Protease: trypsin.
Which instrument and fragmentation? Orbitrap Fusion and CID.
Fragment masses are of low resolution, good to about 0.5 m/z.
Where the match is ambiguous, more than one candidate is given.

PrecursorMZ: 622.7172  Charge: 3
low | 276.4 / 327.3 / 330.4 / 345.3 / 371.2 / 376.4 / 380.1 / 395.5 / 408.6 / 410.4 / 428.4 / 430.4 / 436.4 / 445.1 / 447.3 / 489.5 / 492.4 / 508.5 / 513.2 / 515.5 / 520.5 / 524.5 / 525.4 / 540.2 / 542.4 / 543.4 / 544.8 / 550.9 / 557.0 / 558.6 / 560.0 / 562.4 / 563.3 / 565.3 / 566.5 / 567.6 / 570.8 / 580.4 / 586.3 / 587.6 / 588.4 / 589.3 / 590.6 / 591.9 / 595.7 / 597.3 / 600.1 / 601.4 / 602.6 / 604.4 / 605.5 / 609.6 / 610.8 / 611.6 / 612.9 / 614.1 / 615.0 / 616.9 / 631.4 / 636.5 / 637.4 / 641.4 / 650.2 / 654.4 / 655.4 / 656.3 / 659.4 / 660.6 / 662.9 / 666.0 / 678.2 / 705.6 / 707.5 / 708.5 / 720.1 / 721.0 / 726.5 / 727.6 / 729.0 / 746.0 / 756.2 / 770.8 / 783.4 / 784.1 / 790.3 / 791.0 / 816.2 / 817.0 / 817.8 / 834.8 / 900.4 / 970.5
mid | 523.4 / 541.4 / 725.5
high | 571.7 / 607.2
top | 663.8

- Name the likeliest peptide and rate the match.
  VVQTLLAPRPLQSSK(tmt)
Certainty: 0.99

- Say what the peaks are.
  - y1, 376.4
- b5, 541.4
- b5 isotope, 542.4
- y8^2, 571.7
- y9^2, 607.2
- b6, 654.4
- b6 isotope, 655.4
- y10^2, 663.8
- b7-H2O, 707.5
- y11^2, 720.1
- b7, 725.5
- b7 isotope, 726.5
- b14^2, 746.0